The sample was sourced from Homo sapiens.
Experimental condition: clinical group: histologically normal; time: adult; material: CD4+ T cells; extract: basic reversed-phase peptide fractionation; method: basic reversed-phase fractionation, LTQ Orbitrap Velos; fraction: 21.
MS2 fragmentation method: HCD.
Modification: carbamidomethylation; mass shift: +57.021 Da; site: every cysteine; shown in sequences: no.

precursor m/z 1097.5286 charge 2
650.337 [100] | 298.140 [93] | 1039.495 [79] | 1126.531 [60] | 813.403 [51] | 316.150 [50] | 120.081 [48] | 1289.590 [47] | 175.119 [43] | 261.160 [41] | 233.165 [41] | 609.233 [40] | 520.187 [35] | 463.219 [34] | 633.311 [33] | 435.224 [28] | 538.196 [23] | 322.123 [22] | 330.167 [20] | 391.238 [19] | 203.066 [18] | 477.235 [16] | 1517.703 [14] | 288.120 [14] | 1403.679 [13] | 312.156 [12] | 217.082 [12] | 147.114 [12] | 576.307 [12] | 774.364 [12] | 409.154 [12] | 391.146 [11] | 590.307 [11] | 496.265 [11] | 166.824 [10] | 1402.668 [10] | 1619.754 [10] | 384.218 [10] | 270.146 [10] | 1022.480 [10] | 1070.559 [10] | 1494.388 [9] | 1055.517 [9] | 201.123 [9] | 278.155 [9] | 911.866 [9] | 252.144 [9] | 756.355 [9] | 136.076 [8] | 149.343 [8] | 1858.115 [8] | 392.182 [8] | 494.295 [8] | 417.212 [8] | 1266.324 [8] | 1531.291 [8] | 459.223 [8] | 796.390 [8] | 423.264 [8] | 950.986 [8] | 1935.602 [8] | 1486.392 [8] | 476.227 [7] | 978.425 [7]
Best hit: N(deam)SLFLTDLYSPEYPGPSHR
Est. probability: 0.99
Not ruled out: none in contention
Mods: deamidation on N1
Chemical formula: C100H144N24O32
Theoretical neutral mass: 2193.0378 Da
Cleavages seen: 13 of 18
Measured neutral mass: 2193.043 Da
Order not shown by the fragments: N1-S2, P11-E12, P14-G15, P16-H18
Interpreted peaks:
- 120.081: F immonium
- 136.076: Y immonium
- 175.119: y1+
- 201.123: int(SL)
- 203.066: b2+
- 217.082: int(TD)
- 233.165: int(LF-CO)
- 261.160: int(LF)
- 298.140: b3-H2O+
- 312.156: int(LTD-H2O)
- 316.150: b3+
- 330.167: int(LTD)
- 392.182: int(DLY)
- 435.224: a4+
- 463.219: b4+
- 476.227: int(PGPSH)
- 477.235: int(FLTD)
- 496.265: y4+
- 576.307: b5+
- 633.311: y6-NH3+
- 650.337: y6+
- 774.364: b7-H2O+
- 813.403: y7+
- 1039.495: y9+
- 1126.531: y10+
- 1289.590: y11+
- 1402.668: y12+
- 1403.679: y12+ isotope
- 1517.703: y13+